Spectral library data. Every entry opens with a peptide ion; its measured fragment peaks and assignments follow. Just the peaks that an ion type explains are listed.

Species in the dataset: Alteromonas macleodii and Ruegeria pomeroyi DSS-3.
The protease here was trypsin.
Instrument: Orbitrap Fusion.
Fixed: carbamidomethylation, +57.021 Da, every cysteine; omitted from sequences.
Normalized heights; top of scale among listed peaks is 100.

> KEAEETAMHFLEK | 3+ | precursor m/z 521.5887
155.081 34 TA-H2O internal
173.092 86 TA internal
183.076 34 EA-H2O internal
201.087 78 EA internal
233.165 34 FL-CO internal
240.134 75 b2-H2O
241.082 22 EE-H2O internal
241.117 33 b2-NH3
258.145 94 b2
259.092 23 EE internal
261.160 29 FL internal
269.106 35 MH internal
276.155 54 y2
285.134 63 b5-H2O++
312.119 22 EAE-H2O internal
330.129 29 EAE internal
337.187 49 y5++
340.144 20 AMH internal
389.239 55 y3
398.218 25 HFL internal
402.708 16 y6++
416.175 39 MHF internal
441.199 21 b4-NH3
458.226 18 b4
487.212 17 AMHF internal
505.716 24 b9-NH3++
514.229 64 b9++
515.914 32 precursor-NH3+++
527.262 36 HFLE internal
529.258 16 MHFL internal
536.308 100 y4
544.267 17 y9-H2O++
570.241 24 b5-NH3
587.267 26 b5
608.786 16 y10-H2O++
670.303 25 b6-H2O
671.294 17 b6-NH3
673.366 100 y5
688.312 20 b6
742.327 21 b7-NH3
759.351 38 b7
804.407 58 y6
873.369 16 b8-NH3
875.446 48 y7
890.391 62 b8
976.492 47 y8
1105.534 28 y9
ID confidence: 99%

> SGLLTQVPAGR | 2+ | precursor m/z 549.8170
158.092 3 y1-NH3
169.097 3 PA internal
175.119 12 y1
187.144 4 LT-CO internal
197.128 3 VP internal
199.180 4 LL-CO internal
212.103 2 TQ-H2O internal
215.114 2 y2-NH3
215.139 8 LT internal
226.118 2 PAG internal
227.175 3 LL internal
230.113 11 TQ internal
230.149 5 a3
232.140 3 y2
240.134 3 b3-H2O
258.145 61 b3
286.151 2 y3-NH3
303.178 3 y3
325.187 5 QVP internal
329.182 3 TQV internal
343.196 3 LTQ internal
343.234 4 a4
371.229 5 b4
382.217 3 y4-H2O
383.203 18 y4-NH3
400.230 89 y4
412.242 5 y8-H2O++
444.281 2 a5
454.266 5 b5-H2O
468.784 2 y9-H2O++
472.277 3 b5
482.272 2 y5-NH3
499.298 38 y5
582.324 4 b6-H2O
610.332 10 y6-NH3
627.356 40 y6
710.393 3 y7-H2O
711.384 3 y7-NH3
728.404 100 y7
823.478 6 y8-H2O
841.488 31 y8
ID confidence: 99%

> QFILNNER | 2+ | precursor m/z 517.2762
158.092 6 y1-NH3
175.119 36 y1
228.134 5 LN internal
229.093 3 NN internal
233.165 100 FI-CO internal
248.139 24 a2
258.123 32 b2-H2O
259.107 4 b2-NH3
261.160 42 FI internal
276.134 10 b2
287.134 4 y2-NH3
304.161 5 y2
371.206 10 b3-H2O
372.189 7 b3-NH3
389.218 4 b3
401.178 6 y3-NH3
418.204 11 y3
508.270 29 precursor-H2O++
515.221 12 y4-NH3
532.247 55 y4
628.305 8 y5-NH3
645.331 82 y5
741.389 4 y6-NH3
758.415 62 y6
905.483 10 y7
ID confidence: 99%

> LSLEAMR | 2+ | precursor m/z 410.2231
158.092 11 y1-NH3
173.128 51 a2
175.089 3 AM-CO internal
175.119 37 y1
183.113 6 b2-H2O
201.087 5 EA internal
201.123 28 b2
203.085 4 AM internal
215.139 10 LE-CO internal
243.134 11 LE internal
289.132 14 y2-NH3
296.196 4 b3-H2O
306.159 7 y2
314.171 7 LEA internal
330.165 5 SLE internal
360.169 10 y3-NH3
377.196 51 y3
401.203 5 SLEA internal
488.228 7 y4-H2O
489.216 4 y4-NH3
506.239 59 y4
619.322 73 y5
688.342 10 y6-H2O
706.354 100 y6
ID confidence: 99%

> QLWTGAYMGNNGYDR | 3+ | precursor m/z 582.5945
158.092 6 y1-NH3
159.076 7 TG internal
159.091 41 W immonium
172.071 6 GN internal
175.119 62 y1
214.155 17 a2
224.139 10 b2-H2O
230.113 9 TGA internal
242.150 9 b2
273.118 9 y2-NH3
290.145 18 y2
292.129 9 GAY internal
411.202 6 b3-NH3
416.192 6 WTGA internal
428.233 7 b3
453.206 11 y3
510.230 42 y4
568.287 9 b5-H2O
607.246 13 y5-NH3
624.273 30 y5
639.325 24 b6-H2O
657.336 18 b6
721.288 11 y6-NH3
738.315 22 y6
778.310 44 y7-NH3
795.337 100 y7
802.388 16 b7-H2O
820.398 9 b7
909.350 14 y8-NH3
926.376 24 y8
ID confidence: 99%